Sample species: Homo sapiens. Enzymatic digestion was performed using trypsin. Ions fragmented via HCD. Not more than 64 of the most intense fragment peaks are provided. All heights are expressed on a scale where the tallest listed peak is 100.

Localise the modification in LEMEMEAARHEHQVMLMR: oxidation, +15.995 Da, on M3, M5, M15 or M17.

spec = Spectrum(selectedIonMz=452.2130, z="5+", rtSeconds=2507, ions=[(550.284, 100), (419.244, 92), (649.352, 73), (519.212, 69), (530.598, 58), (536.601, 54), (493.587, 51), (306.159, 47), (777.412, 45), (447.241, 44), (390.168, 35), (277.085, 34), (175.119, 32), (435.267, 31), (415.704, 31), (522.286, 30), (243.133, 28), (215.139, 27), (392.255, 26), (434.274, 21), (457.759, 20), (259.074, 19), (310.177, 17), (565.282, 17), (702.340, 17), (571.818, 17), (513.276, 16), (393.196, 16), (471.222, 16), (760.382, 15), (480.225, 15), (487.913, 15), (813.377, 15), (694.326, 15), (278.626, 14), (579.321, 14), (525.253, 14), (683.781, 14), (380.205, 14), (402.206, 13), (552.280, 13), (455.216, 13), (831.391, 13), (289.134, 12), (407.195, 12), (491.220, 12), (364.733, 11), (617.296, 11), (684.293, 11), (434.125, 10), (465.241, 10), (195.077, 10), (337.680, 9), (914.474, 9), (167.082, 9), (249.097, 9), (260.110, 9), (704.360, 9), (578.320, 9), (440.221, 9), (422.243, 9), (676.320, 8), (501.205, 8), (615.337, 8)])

Putting the modification on M3 matches b3 at 390.168 and b4 at 519.212; putting it on M5 does not. It is M3, and not M15, that fits b4 at 519.212, y4 at 550.284 and y5 at 649.352. On the basis of y3 at 419.244, y4 at 550.284 and y5 at 649.352, the site that fits is M3, not M17. The modification resides on M3; written in full, LEM[+15.9949]EMEAARHEHQVMLMR.

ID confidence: probable, 95%
Fragment assignments: {"y4": 550.28, "y3": 419.24, "y5": 649.35, "b4": 519.21, "y13+++": 536.60, "y12+++": 493.59, "y2": 306.16, "y6": 777.41, "b3": 390.17, "EM[+15.9949] internal": 277.09, "y1": 175.12, "b2": 243.13, "a2": 215.14, "EM[+15.9949]-H2O internal": 259.07, "y6-NH3": 760.38, "b4-CH4SO": 455.22, "y2-NH3": 289.13, "a4": 491.22, "y7": 914.47, "y11++": 704.36, "b4-H2O": 501.21}